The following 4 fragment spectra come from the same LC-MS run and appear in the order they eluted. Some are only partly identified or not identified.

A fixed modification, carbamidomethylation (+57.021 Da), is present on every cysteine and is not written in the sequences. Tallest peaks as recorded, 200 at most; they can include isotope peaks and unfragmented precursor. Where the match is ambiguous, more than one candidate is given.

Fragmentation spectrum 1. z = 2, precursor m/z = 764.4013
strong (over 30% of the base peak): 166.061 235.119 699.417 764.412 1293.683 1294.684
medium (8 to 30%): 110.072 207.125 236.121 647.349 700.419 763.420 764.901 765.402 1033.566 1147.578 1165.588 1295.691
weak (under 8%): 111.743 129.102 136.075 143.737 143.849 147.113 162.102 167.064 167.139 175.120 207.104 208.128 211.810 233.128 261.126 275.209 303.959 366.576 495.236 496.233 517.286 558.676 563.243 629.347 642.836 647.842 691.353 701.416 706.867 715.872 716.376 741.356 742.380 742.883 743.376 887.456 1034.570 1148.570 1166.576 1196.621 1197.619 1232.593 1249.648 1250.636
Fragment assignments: 147.11 y1 +K, 275.21 y2 +K, 1033.57 y9, 517.29 y9^2, 1196.62 y10 +Y, 1293.68 y11 +P, 647.35 y11^2, 715.87 y12^2 +H, 235.12 b2 +PH, 495.24 b4 +PY, 691.35 b12^2, 129.10 y1-18, 706.87 y12-18^2, 207.13 a2, 233.13 int PY-28, 261.13 int PY, 110.07 immonium H, 136.08 immonium Y, 208.13 a2 M+1, 236.12 b2 M+1, 716.38 y12^2 M+1, 1034.57 y9 M+1, 1197.62 y10 M+1, 1294.68 y11 M+1, 1295.69 y11 M+2
Rank 1: PHPYPALTPEQKK + a sodium ion in place of a proton (+21.982 Da) (site open)
Probability: 0.90
Next best: n/a
Observed mass: 1526.788 Da

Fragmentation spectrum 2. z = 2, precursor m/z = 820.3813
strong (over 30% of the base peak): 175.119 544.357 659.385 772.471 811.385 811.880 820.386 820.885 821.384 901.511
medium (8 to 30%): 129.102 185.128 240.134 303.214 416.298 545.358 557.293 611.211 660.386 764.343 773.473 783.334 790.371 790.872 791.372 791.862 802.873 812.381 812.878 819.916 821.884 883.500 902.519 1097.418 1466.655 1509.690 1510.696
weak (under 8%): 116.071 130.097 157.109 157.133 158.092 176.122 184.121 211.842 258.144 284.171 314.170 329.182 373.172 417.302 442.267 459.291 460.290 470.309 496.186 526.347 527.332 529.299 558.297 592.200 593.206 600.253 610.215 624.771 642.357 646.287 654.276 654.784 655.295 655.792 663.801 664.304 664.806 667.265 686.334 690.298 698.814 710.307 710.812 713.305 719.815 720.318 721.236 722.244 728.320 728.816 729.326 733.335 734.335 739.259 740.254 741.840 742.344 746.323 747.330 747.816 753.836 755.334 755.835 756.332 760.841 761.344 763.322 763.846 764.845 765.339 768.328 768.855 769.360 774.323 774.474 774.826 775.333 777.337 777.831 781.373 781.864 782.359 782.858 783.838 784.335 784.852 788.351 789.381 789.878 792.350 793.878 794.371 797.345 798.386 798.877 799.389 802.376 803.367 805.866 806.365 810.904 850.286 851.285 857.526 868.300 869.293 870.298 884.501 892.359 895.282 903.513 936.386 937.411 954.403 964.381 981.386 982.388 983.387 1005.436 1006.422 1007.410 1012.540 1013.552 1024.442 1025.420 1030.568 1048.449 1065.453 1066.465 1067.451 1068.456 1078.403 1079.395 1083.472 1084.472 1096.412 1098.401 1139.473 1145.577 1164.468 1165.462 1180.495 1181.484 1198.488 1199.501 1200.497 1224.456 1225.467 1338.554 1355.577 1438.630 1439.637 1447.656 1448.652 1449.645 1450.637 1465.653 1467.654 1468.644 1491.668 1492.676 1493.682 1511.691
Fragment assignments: 175.12 y1 +R, 303.21 y2 +K, 416.30 y3 +L, 544.36 y4 +Q, 659.39 y5 +D, 772.47 y6 +I, 901.51 y7 +E, 1083.47 y8 +E(+52.91), 1198.49 y9 +D, 663.80 y10^2 +K, 728.32 y11^2 +E, 763.85 y12^2 +A, 185.13 b2 +IA, 314.17 b3 +E, 442.27 b4 +K, 557.29 b5 +D, 739.26 b6 +E(+52.91), 868.30 b7 +E, 981.39 b8 +I, 1096.41 b9 +D, 1224.46 b10 +Q, 1465.65 b12 +LK, 733.34 b12^2, 157.11 y1-18, 158.09 y1-17, 526.35 y4-18, 527.33 y4-17, 642.36 y5-17, 883.50 y7-18, 1065.45 y8-18, 1180.50 y9-18, 1181.48 y9-17, 654.78 y10-18^2, 655.30 y10-17^2, 1438.63 y11-17, 719.82 y11-17^2, 755.33 y12-17^2, 721.24 b6-18, 850.29 b7-18, 1078.40 b9-18, 1079.40 b9-17, 1447.66 b12-18, 157.13 a2, 529.30 a5, 811.39 precursor-18^2, 811.88 precursor-17^2, 820.39 precursor^2, 240.13 int EK-18, 258.14 int EK, 329.18 int AEK, 373.17 int EKD, 176.12 y1 M+1, 417.30 y3 M+1, 545.36 y4 M+1, 558.30 b5 M+1, 655.79 y10-17^2 M+1, 660.39 y5 M+1, 664.30 y10^2 M+1, 664.81 y10^2 M+2, 720.32 y11-17^2 M+1, 722.24 b6-18 M+1, 728.82 y11^2 M+1, 755.84 y12-17^2 M+1, 756.33 y12-17^2 M+2, 773.47 y6 M+1, 774.47 y6 M+2, 812.38 precursor-17^2 M+1, 812.88 precursor-17^2 M+2, 820.89 precursor^2 M+1, 821.38 precursor^2 M+2, 821.88 precursor^2 M+3, 884.50 y7-18 M+1, 902.52 y7 M+1, 1439.64 y11-17 M+1
Rank 1: IAEKDEEIDQLKR + an iron(III) ion in place of three protons (+52.911 Da) (site open)
Probability: 0.90
Next best: n/a
Observed mass: 1638.748 Da

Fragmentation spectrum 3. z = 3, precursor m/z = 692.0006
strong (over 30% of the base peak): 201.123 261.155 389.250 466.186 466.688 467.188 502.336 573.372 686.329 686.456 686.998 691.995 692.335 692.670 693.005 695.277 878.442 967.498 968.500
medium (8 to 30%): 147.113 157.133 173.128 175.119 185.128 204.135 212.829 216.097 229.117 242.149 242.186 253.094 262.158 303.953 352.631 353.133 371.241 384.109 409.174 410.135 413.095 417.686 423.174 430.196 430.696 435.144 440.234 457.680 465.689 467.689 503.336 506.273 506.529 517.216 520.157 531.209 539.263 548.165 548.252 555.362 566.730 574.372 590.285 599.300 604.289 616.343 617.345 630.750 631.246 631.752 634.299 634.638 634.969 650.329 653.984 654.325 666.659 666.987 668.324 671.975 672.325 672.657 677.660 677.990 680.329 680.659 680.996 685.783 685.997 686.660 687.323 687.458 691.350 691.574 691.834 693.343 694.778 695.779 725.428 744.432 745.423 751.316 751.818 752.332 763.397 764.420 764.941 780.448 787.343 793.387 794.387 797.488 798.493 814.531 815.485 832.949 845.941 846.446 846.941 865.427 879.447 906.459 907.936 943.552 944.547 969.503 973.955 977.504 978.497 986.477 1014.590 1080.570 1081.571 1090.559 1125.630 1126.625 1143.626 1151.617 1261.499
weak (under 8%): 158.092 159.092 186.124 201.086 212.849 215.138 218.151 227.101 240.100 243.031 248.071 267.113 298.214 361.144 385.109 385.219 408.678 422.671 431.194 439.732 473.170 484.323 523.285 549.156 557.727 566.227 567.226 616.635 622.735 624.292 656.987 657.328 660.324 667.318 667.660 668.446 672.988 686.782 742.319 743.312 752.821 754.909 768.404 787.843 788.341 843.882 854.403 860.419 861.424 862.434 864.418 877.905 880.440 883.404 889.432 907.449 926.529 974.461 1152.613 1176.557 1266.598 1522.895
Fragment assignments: 147.11 y1 +K, 204.14 y2 +G, 261.16 y3 +G, 389.25 y4 +K, 502.34 y5 +L, 573.37 y6 +A, 686.46 y7 +L, 943.55 y9 +EQ, 1014.59 y10 +A, 1143.63 y11 +E, 764.42 y14^2 +RLD, 832.95 y15^2 +H, 466.19 b7^2, 566.23 b9^2 +EA, 630.75 b10^2 +E, 694.78 b11^2 +Q, 751.32 b12^2 +L, 186.12 y2-18, 371.24 y4-18, 797.49 y8-17, 926.53 y9-17, 1125.63 y11-18, 742.32 b12-18^2, 686.00 precursor-18^3, 686.33 precursor-17^3, 298.21 int LAL, 385.22 int RLD, 262.16 y3 M+1, 503.34 y5 M+1, 574.37 y6 M+1, 686.66 precursor-17^3 M+1, 687.00 precursor-17^3 M+2, 751.82 b12^2 M+1, 798.49 y8-17 M+1, 944.55 y9 M+1, 1126.63 y11-18 M+1
Rank 1: DLQHRLDEAEQLALKGGK + an iron(III) ion in place of three protons (+52.911 Da) (site open)
Probability: 0.45
Next best: DLQHRLDEAEQIALKGGK with an iron(III) ion in place of three protons (+52.911 Da); the site is not settled (0.45)
These differ only by I and L, which have the same mass.
Observed mass: 2072.980 Da

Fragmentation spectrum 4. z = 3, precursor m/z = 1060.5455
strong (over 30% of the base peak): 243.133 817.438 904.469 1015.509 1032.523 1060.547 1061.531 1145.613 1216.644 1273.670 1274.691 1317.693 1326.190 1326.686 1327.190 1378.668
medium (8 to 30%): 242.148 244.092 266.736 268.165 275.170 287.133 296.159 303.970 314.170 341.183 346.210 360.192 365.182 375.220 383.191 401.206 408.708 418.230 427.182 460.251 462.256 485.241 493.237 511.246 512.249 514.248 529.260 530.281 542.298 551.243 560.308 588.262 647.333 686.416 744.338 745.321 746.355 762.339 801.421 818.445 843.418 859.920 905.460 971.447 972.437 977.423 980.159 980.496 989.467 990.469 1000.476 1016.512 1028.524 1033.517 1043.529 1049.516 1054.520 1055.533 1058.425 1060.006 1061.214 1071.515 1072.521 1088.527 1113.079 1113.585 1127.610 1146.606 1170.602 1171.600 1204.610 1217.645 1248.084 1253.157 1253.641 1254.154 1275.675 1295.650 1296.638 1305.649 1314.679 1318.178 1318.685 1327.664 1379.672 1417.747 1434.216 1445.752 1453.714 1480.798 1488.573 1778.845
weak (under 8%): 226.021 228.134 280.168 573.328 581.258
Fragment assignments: 275.17 y2 +KQ, 346.21 y3 +A, 460.25 y4 +N, 573.33 y5 +I, 686.42 y6 +I, 1273.67 y11, 1170.60 y22^2, 1326.19 y25^2 +PDV, 243.13 b2 +EL, 314.17 b3 +A, 401.21 b4 +S, 529.26 b5 +Q, 977.42 b9, 1778.85 b18, 1317.69 y25-17^2, 296.16 b3-18, 383.19 b4-18, 511.25 b5-18, 1295.65 b25-17^2, 1054.52 precursor-18^3, 1060.55 precursor^3, 287.13 int ASQ, 588.26 int PEFVD, 512.25 b5-18 M+1, 1326.69 y25^2 M+1, 1327.19 y25^2 M+2
Rank 1: ELASQPDVDGFLVGGASLKPEFVDIINAKQ and a sodium ion in place of a proton (+21.982 Da), position not fixed by the fragments
Probability: 0.40
Next best: none of these (0.60)
Observed mass: 3178.615 Da

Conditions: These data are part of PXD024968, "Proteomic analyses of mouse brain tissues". Derived from Mus musculus. The study examines brain proteome changes in a creatine transporter (Slc6a8) knockout mouse model of creatine transporter deficiency and the effect of intranasal dodecyl creatine ester treatment. Label-free proteomics was done on cortex, hippocampus, cerebellum, brain stem and muscle from wild-type, vehicle-treated knockout and treated knockout mice (8 per group). This run set holds vehicle-treated knockout and wild-type mice. Cleaved with trypsin. MS instrument: Q Exactive HF | fragmentation: HCD.